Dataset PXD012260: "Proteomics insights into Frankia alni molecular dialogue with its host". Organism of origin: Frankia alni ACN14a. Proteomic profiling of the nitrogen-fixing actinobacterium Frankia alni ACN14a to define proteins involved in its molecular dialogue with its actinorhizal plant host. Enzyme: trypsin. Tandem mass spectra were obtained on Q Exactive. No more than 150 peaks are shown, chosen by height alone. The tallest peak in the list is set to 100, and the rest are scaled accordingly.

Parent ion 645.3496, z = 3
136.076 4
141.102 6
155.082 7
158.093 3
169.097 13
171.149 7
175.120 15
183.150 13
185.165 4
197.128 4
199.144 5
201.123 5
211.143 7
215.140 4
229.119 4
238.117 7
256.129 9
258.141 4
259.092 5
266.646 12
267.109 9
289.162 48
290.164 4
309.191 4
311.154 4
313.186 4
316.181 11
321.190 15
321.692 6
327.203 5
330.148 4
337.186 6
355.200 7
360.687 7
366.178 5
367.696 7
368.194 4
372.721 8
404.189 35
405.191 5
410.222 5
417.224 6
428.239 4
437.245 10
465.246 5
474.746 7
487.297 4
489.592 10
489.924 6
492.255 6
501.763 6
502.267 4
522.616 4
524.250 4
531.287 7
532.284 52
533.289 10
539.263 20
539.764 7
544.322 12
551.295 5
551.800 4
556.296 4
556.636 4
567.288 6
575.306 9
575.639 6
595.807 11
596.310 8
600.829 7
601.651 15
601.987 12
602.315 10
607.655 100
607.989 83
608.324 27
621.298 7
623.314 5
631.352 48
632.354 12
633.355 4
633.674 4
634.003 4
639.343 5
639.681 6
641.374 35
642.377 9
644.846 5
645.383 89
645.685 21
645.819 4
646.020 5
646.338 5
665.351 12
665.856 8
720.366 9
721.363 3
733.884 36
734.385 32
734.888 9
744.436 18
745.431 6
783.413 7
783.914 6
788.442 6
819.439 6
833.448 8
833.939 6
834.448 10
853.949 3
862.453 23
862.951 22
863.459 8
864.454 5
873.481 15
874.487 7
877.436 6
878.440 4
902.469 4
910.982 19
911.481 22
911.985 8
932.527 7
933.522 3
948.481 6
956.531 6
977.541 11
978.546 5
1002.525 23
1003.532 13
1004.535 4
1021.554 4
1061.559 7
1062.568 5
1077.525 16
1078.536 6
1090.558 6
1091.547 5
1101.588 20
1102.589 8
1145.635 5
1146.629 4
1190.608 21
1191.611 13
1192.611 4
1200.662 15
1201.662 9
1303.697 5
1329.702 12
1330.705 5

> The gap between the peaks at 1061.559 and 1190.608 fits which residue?
The step is 129.049; glutamate (E) has residue mass 129.043 and matches it.

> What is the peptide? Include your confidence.
LPGTVHEVVEEIVKDGGR, 99%

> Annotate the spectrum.
PG internal = 155.082 | y1-17 = 158.093 | VV-28 internal = 171.149 | y1 = 175.120 | a2 = 183.150 | VV internal = 199.144 | TV internal = 201.123 | b2 = 211.143 | EV internal = 229.119 | PGT-18 internal = 238.117 | PGT internal = 256.129 | EE internal = 259.092 | y5^2+ = 266.646 | HE internal = 267.109 | y3 = 289.162 | y3 isotope = 290.164 | y6^2+ = 316.181 | PGTV internal = 355.200 | VHE internal = 366.178 | b7^2+ = 367.696 | y7^2+ = 372.721 | y4 = 404.189 | y4 isotope = 405.191 | b8^2+ = 417.224 | y8-18^2+ = 428.239 | y8^2+ = 437.245 | VHEV internal = 465.246 | PGTVH internal = 492.255 | y9^2+ = 501.763 | y9^2+ isotope = 502.267 | b10^2+ = 531.287 | y5 = 532.284 | y5 isotope = 533.289 | y10^2+ = 551.295 | y10^2+ isotope = 551.800 | y15^3+ = 556.296 | y16^3+ = 575.306 | y16^3+ isotope = 575.639 | b11^2+ = 595.807 | b11^2+ isotope = 596.310 | y11^2+ = 600.829 | y17^3+ = 607.655 | y17^3+ isotope = 607.989 | y17^3+ 2nd isotope = 608.324 | PGTVHE internal = 621.298 | y6 = 631.352 | y6 isotope = 632.354 | y6 2nd isotope = 633.355 | precursor-18^3+ = 639.343 | precursor-18^3+ isotope = 639.681 | y12^2+ = 665.351 | y12^2+ isotope = 665.856 | y13^2+ = 733.884 | y13^2+ isotope = 734.385 | y13^2+ 2nd isotope = 734.888 | y7 = 744.436 | y14^2+ = 783.413 | y14^2+ isotope = 783.914 | b8 = 833.448 | y15^2+ = 833.939 | y15^2+ isotope = 834.448 | y16^2+ = 862.453 | y16^2+ isotope = 862.951 | y16^2+ 2nd isotope = 863.459 | y8 = 873.481 | y8 isotope = 874.487 | y17-17^2+ = 902.469 | y17^2+ = 910.982 | y17^2+ isotope = 911.481 | y17^2+ 2nd isotope = 911.985 | b9 = 932.527 | b9 isotope = 933.522 | y9 = 1002.525 | y9 isotope = 1003.532 | y9 2nd isotope = 1004.535 | b10 = 1061.559 | b10 isotope = 1062.568 | y10 = 1101.588 | y10 isotope = 1102.589 | b11 = 1190.608 | b11 isotope = 1191.611 | b11 2nd isotope = 1192.611 | y11 = 1200.662 | y11 isotope = 1201.662 | b12 = 1303.697 | y12 = 1329.702 | y12 isotope = 1330.705
Further peaks fit a co-eluting peptide: TINTHPSLLPAFPGAAAVR [z=3] - b2 = 215.140 | y5 = 487.297 | y6 = 544.322 | b5 = 567.288 | y7 = 641.374 | y8 = 788.442 | b8 = 864.454 | y10 = 956.531 | b9 = 977.541 | b11 = 1145.635